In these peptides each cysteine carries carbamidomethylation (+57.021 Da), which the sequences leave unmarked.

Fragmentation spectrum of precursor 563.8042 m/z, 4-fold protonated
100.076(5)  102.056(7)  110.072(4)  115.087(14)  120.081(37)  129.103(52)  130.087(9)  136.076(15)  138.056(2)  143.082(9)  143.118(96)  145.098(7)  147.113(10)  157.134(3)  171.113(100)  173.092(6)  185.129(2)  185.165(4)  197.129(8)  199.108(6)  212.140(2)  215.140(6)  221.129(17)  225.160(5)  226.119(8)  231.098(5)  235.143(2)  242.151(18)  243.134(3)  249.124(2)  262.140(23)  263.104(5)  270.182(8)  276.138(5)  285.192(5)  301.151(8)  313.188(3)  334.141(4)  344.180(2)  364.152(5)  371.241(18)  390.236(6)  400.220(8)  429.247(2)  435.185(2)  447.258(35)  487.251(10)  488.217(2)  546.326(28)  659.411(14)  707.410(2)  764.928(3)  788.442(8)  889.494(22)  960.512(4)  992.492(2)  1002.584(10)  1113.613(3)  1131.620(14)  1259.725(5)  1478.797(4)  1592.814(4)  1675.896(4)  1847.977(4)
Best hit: VAVAATFDAM(+15.99)KELTEIVGKDK
Conf.: very strong
Protein match: ABC transporter substrate-binding protein (HMPREF9195_00398, A0AA87TH68); Precursor neutral mass: 2251.188 Da; Order not fixed by the main ion series: V1-A2, A4-F7, D8-M10
Assigned peaks: {"y_1+": 147.113, "y_2+": 262.140, "y_3+": 390.236, "y_4+": 447.258, "y_5+": 546.326, "y_6+": 659.411, "y_7+": 788.442, "y_8+": 889.494, "y_9+": 1002.584, "y_10+": 1131.620, "y_11+": 1259.725, "y_14+": 1592.814, "b_2+": 171.113, "b_3+": 270.182, "y_1-H2O+": 129.103, "y_1-NH3+": 130.087, "y_4-H2O+": 429.247, "y_10-H2O+": 1113.613, "y_15-CH4SO+": 1675.896, "y_17-CH4SO+": 1847.977, "a_2+": 143.118, "internal AA-CO": 115.087, "internal AA": 143.082, "internal AT-CO": 145.098, "internal AT": 173.092, "internal LT-H2O": 197.129, "internal LT": 215.140, "internal TF-CO": 221.129, "internal TE": 231.098, "internal AVA": 242.151, "internal EL": 243.134, "internal TF": 249.124, "internal FD": 263.104, "internal M(+15.99)K": 276.138, "internal VGK": 285.192, "internal GKD": 301.151, "internal AVAA": 313.188, "internal FDA": 334.141, "internal ELT": 344.180, "internal TFD": 364.152, "internal VGKD": 400.220, "internal ATFD": 435.185, "immonium E": 102.056, "immonium F": 120.081}

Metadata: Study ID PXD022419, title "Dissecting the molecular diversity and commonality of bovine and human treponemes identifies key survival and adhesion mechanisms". Sample details: organism: Treponema sp. T19; material: cell pellet. The sample was digested using trypsin. Instrument: Q Exactive.